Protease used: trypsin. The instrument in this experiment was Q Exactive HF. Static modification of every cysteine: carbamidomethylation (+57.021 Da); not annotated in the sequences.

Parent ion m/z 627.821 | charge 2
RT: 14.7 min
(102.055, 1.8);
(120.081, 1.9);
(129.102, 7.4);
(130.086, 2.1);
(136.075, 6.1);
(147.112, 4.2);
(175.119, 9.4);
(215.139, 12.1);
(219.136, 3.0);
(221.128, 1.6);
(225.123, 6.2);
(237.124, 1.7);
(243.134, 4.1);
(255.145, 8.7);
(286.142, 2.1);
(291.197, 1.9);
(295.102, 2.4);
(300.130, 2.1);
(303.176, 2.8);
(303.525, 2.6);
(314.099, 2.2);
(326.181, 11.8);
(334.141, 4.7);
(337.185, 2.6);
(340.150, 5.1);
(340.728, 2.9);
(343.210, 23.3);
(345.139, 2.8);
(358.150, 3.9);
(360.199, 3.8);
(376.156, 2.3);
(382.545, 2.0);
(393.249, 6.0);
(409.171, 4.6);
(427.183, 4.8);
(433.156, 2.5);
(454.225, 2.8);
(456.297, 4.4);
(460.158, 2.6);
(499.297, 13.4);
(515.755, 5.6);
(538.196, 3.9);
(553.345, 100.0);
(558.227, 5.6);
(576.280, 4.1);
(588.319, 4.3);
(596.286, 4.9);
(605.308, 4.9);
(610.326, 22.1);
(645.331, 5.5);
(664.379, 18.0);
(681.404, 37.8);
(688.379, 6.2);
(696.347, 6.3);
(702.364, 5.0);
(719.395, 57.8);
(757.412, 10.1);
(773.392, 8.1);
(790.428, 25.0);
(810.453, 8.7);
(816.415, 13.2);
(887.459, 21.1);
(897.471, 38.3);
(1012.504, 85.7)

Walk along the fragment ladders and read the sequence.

The precursor ion at m/z 627.821 carries charge 2+, so its neutral mass is 1253.627 Da.

y ions: C-terminus first, starting mass water plus a proton (19.018):
y1 175.119: +156.101 = R
y3 343.210: +168.091 = possibly A + P
y4 456.297: +113.087 = L/I
y5 553.345: +97.048 = P
y6 681.404: +128.059 = Q
y7 810.453: +129.049 = E
y8 897.471: +87.018 = S
y9 1012.504: +115.033 = D
Going from the last y ion to the whole peptide (MH+): 242.13 = possibly E + L/I, or K + N

From these steps alone: [242.13]DSEQPL[168.091]R. I and L are not distinguished.

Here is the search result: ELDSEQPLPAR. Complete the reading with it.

EL weighs 242.127, for the gap of 242.13.
PA weighs 168.090, for the gap of 168.091.
Total: 1253.625 Da calculated, 1253.627 Da from the precursor.

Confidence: firm
Peak identities: 175.119 y(1), 343.210 y(3), 456.297 y(4), 553.345 y(5), 681.404 y(6), 810.453 y(7), 897.471 y(8), 1012.504 y(9), 243.134 b(2), 326.181 y(3)-NH3, 664.379 y(6)-NH3, 225.123 b(2)-H2O, 340.150 b(3)-H2O, 427.183 b(4)-H2O, 102.055 a(1), 215.139 a(2), 345.139 int(SEQ)